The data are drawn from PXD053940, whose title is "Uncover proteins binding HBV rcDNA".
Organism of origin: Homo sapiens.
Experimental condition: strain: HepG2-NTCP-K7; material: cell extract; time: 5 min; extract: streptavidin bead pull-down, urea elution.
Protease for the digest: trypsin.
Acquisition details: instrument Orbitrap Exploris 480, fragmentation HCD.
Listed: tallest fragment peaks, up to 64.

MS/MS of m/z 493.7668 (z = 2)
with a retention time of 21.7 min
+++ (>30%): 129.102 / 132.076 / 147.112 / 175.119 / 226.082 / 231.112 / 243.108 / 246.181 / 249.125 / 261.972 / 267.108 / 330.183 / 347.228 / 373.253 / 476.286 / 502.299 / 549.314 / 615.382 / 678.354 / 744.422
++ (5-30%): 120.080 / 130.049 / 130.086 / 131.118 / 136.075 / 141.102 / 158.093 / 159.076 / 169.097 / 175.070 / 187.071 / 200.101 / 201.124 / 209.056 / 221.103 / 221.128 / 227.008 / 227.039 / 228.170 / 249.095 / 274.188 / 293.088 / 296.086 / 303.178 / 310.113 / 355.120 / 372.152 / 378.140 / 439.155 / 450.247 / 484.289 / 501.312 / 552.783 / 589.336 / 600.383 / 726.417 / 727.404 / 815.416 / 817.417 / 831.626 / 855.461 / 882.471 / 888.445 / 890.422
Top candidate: NQELEVVR
Estimated probability: 99%
Elemental formula: C41H71N13O15
Calculated monoisotopic mass: 985.5193 Da
Precursor error: -0.2 ppm
Explained intensity: 30%
Backbone bonds with an ion: 6 of 7
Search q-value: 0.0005
Order not fixed by the main ion series: N1-Q2
Explained peaks:
158.093 → y1-NH3
175.119 → y1
226.082 → b2-NH3
243.108 → b2
274.188 → y2
355.120 → b3-NH3
372.152 → b3
373.253 → y3
484.289 → y4-H2O
502.299 → y4
615.382 → y5
726.417 → y6-H2O
727.404 → y6-NH3
744.422 → y6
855.461 → y7-NH3